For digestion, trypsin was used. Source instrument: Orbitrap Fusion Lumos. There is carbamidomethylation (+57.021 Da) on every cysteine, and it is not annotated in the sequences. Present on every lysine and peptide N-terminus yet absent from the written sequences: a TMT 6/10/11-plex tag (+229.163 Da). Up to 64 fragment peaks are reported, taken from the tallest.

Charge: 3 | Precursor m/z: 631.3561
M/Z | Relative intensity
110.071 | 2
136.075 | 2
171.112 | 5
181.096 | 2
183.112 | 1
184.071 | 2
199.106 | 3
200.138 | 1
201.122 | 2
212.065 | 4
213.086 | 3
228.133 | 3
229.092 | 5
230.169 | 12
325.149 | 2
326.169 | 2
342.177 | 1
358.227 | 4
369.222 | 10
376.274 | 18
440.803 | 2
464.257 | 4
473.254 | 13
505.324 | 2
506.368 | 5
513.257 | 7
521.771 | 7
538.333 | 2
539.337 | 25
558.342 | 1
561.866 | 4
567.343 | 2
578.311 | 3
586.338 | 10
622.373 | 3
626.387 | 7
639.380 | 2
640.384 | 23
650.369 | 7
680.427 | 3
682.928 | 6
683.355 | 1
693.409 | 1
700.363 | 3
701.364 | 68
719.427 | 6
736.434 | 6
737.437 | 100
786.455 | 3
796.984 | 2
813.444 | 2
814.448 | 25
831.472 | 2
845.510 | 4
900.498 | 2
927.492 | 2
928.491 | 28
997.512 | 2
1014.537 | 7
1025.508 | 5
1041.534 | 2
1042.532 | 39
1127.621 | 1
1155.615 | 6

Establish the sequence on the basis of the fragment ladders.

At charge 3+, a precursor m/z of 631.3561 gives a neutral mass of 1891.046 Da.

y ions, from the C-terminus, starting at water plus a proton (19.018):
y1 376.274: +357.256 = K(+229.16)
y2 539.337: +163.063 = Y
y3 640.384: +101.047 = T
y4 737.437: +97.053 = P
Remainder from the last y ion to MH+: 1154.62 = unidentified residues

b series, read from the N-terminus, starting from a proton (1.007):
b1 358.227: +357.220 = Q with the terminal +229.16
b2 473.254: +115.027 = D
b3 586.338: +113.084 = L/I
b4 701.364: +115.026 = D
b5 814.448: +113.084 = L/I
b6 928.491: +114.043 = N
b7 1042.532: +114.041 = N
b8 1155.615: +113.083 = L/I

So the match is QDLDINNIPTYK, and its mass works out to 1891.046 Da. These steps cannot tell L from I.

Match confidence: very strong
Ion assignments:
ion	m/z
y1	376.274
y2	539.337
y3	640.384
y4	737.437
y4 2+	369.222
b1	358.227
b2	473.254
b3	586.338
b4	701.364
b5	814.448
b6	928.491
b7	1042.532
b8	1155.615
y3-H2O	622.373
y4-H2O	719.427
b4-H2O	683.355
b7-NH3	1025.508
a3	558.342
a5	786.455
a6	900.498
a7	1014.537
a8	1127.621
internal PT-CO	171.112
internal PT-H2O	181.096
internal PT	199.106
internal IN-CO	200.138
internal IN	228.133
internal NN	229.092
internal INN	342.177
Y immonium	136.075
whole tag	230.169